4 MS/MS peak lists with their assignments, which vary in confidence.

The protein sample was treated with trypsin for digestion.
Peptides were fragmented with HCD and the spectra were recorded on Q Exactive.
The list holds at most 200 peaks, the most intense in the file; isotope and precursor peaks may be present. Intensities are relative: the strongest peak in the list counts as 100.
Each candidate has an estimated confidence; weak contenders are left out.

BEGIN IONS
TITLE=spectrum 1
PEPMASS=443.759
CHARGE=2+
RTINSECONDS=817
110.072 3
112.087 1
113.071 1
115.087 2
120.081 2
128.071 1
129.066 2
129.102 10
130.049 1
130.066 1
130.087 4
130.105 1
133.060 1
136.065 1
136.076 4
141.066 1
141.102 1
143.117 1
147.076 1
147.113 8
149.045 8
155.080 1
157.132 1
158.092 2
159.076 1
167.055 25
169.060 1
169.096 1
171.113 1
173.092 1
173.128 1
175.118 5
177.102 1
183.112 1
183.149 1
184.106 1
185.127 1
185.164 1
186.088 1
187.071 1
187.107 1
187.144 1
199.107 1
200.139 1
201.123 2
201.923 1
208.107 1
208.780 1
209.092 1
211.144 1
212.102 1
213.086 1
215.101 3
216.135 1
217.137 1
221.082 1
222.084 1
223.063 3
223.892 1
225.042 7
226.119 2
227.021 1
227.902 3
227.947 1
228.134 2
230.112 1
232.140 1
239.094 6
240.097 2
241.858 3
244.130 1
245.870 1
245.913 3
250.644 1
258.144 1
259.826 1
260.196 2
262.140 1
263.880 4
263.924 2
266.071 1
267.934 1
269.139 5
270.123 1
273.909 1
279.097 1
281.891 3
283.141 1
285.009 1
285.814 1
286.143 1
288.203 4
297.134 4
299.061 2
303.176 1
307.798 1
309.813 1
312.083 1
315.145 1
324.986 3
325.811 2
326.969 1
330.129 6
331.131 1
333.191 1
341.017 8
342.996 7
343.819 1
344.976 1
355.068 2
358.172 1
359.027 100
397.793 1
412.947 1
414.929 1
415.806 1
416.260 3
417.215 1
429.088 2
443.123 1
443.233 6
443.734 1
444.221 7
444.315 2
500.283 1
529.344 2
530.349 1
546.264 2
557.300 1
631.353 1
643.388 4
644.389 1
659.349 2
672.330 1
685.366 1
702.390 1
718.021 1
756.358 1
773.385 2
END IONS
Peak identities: y1 +R 175.118; y2 +G 232.140; y3 +A 303.176; y4 +L 416.260; y5 +I 529.344; y6 +N 643.388; b2 +DK 244.130; b3 +N 358.172; y1-NH3 158.092; b2-H2O 226.119; a2 216.135; immonium R-NH3 112.087; y5 13C 530.349; y6 13C 644.389
Candidates, best first:
1. DKNILAGR, probability 90%

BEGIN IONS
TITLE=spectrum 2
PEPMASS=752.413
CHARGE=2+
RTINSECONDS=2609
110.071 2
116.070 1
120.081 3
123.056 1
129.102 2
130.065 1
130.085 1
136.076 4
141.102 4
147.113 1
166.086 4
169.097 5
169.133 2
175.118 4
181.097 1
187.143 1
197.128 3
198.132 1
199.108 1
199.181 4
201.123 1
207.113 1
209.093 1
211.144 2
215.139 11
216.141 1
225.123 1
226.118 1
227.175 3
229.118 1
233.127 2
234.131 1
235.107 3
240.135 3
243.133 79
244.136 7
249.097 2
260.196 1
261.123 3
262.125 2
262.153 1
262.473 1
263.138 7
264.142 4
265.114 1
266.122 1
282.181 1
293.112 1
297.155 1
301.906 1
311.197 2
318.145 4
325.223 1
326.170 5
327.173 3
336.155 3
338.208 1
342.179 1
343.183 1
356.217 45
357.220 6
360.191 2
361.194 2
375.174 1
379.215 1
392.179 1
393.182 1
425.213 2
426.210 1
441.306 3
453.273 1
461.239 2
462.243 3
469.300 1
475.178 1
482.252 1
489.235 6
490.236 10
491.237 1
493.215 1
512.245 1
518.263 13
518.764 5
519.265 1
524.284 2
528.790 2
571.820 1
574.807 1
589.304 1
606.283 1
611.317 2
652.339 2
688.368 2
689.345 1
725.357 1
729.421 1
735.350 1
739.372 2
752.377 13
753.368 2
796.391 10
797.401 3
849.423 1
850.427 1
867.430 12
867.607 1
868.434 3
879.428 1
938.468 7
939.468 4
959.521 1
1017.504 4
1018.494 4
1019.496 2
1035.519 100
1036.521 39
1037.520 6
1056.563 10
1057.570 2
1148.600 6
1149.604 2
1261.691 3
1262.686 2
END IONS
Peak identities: y1 +R 175.118; y2 +S 262.153; y3 +Y 425.213; y4 +V 524.284; y5 +Q 652.339; y6 +S 739.372; y7 +G 796.391; y8 +A 867.430; y9 +A 938.468; y10 +P 1035.519; y10++ 518.263; y11 +L 1148.600; y11++ 574.807; y12 +L 1261.691; b2 +IE 243.133; b3 +L 356.217; b4 +L 469.300; y8-H2O 849.423; y10-H2O 1017.504; y10-NH3 1018.494; b2-H2O 225.123; b3-H2O 338.208; a2 215.139; a4 441.306; int. PA-CO 141.102; int. PA 169.097; int. LL-CO 199.181; int. LP 211.144; int. LL 227.175; int. PAA 240.135; int. VY 263.138; int. LPA 282.181; int. PAAG 297.155; int. ELLP 453.273; int. PAAGSQ 512.245; immonium Y 136.076; a2 13C 216.141; b2 13C 244.136; b3 13C 357.220; y10++ 13C 518.764; y10++ 13C2 519.265; y7 13C 797.401; y8-H2O 13C 850.427; y8 13C 868.434; y9 13C 939.468; y10-NH3 13C 1019.496; y10 13C 1036.521; y10 13C2 1037.520; y11 13C 1149.604; y12 13C 1262.686
Candidates, best first:
1. IELLPAAGSQVYSR, probability 65%
2. LELLPAAGSQVYSR, probability 30%

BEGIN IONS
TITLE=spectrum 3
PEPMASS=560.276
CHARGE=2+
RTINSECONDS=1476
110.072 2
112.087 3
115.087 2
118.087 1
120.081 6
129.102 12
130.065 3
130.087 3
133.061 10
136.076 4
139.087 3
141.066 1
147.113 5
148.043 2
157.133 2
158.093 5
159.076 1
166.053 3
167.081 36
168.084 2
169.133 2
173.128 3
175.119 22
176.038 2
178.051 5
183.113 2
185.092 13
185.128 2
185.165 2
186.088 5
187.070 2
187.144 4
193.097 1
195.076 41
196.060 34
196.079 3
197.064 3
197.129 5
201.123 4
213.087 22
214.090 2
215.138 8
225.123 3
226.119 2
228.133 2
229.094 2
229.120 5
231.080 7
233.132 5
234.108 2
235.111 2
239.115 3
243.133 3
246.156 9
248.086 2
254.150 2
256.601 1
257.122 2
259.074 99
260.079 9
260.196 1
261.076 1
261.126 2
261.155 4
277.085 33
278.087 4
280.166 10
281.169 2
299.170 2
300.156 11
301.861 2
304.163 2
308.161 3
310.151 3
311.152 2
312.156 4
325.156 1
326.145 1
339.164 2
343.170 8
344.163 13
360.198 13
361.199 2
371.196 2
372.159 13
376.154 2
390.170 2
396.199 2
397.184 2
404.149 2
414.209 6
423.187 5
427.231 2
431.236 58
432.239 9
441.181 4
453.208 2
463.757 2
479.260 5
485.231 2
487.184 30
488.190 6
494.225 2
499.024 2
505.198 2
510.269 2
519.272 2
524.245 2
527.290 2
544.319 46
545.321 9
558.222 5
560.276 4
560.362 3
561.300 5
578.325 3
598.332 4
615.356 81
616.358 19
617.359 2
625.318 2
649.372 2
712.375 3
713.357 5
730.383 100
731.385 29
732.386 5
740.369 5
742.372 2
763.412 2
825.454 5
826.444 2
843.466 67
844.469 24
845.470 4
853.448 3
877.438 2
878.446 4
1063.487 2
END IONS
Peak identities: y1 +R 175.119; y2 +A 246.156; y3 +N 360.198; y4 +A 431.236; y5 +L 544.319; y6 +A 615.356; y7 +D 730.383; y8 +I 843.466; b2 +EM[Oxidation] 277.085; b3 +I 390.170; b4 +D 505.198; y1-NH3 158.093; y3-NH3 343.170; y4-NH3 414.209; y5-NH3 527.290; y6-NH3 598.332; y7-H2O 712.375; y7-NH3 713.357; y8-H2O 825.454; y8-NH3 826.444; b2-CH4SO 213.087; b2-H2O 259.074; b3-H2O 372.159; b4-H2O 487.184; b5-H2O 558.222; b6-CH4SO 625.318; precursor++ 560.276; int. AL-CO 157.133; int. DA-CO 159.076; int. AL 185.128; int. AN 186.088; int. DA 187.070; int. M[Oxidation]I-CO 233.132; int. ANA 257.122; int. M[Oxidation]I 261.126; int. LAN 299.170; int. IDA 300.156; int. M[Oxidation]ID 376.154; immonium R-NH3 112.087; b2-CH4SO 13C 214.090; b2-H2O 13C 260.079; b2 13C 278.087; y3 13C 361.199; y4 13C 432.239; b4-H2O 13C 488.190; y5 13C 545.321; y6 13C 616.358; y6 13C2 617.359; y7 13C 731.385; y7 13C2 732.386; y8 13C 844.469; y8 13C2 845.470
Candidates, best first:
1. EM[Oxidation]IDALANAR, probability 50%
2. EM[Oxidation]LDALANAR, probability 50%

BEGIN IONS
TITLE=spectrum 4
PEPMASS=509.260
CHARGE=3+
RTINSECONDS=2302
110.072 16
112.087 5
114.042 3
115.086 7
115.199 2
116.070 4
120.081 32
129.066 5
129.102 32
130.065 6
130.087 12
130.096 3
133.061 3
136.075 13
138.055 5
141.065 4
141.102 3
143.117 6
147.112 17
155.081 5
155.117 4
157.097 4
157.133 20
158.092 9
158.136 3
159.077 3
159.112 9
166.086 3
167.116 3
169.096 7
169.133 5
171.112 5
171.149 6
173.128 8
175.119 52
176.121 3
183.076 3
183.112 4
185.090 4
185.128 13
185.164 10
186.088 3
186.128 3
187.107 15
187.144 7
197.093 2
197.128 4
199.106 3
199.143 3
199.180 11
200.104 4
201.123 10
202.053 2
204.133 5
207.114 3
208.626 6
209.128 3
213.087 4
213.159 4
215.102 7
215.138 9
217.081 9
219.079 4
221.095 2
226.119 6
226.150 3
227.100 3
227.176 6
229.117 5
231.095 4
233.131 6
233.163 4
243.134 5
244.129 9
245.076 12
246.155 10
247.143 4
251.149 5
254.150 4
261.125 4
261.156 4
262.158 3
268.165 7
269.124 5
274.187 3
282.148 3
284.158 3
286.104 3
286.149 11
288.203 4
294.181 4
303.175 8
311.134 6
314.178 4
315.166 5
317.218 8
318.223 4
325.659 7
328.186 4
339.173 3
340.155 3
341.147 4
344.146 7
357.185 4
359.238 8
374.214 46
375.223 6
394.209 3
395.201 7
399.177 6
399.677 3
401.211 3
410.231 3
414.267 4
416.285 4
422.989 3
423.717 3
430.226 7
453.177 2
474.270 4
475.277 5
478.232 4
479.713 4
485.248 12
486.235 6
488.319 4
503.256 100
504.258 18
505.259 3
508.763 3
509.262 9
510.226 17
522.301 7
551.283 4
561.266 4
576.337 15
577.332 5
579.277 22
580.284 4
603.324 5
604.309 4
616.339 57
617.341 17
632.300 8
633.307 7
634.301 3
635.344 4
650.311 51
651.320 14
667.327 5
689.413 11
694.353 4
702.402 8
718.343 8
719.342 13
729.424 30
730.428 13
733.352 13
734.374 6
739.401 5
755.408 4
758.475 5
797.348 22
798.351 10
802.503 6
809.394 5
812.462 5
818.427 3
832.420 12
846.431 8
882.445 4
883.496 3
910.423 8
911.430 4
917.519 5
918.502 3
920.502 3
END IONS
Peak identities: y1 +R 175.119; y2 +Q 303.175; y3 +A 374.214; y4 +E 503.256; y5 +L 616.339; y6 +L 729.424; b2 +KD 244.129; b5 +TSF 579.277; b6 +A 650.311; b6++ 325.659; b7 +M[Oxidation] 797.348; b7++ 399.177; b8 +L 910.423; y1-NH3 158.092; y2-NH3 286.149; y3-NH3 357.185; y4-H2O 485.248; y4-NH3 486.235; y7-CH4SO 812.462; y8-CH4SO 883.496; b2-H2O 226.119; b2-NH3 227.100; b5-H2O 561.266; b6-H2O 632.300; b7-CH4SO 733.352; b8-CH4SO 846.431; b12-H2O++ 667.327; a5 551.283; precursor+++ 509.262; int. LL-CO 199.180; int. AQ 200.104; int. LE-CO 215.138; int. DT 217.081; int. AM[Oxidation] 219.079; int. LL 227.176; int. M[Oxidation]L-CO 233.131; int. LE 243.134; int. M[Oxidation]L 261.125; int. SFAM[Oxidation] 453.177; immonium R-NH3 112.087; immonium F 120.081; y1 13C 176.121; b7++ 13C 399.677; y4 13C 504.258; y4 13C2 505.259; b5 13C 580.284; y5 13C 617.341; b6 13C 651.320; y6 13C 730.428; b7 13C 798.351; b8 13C 911.430
Candidates, best first:
1. KDTSFAM[Oxidation]LLEAQR, probability 99%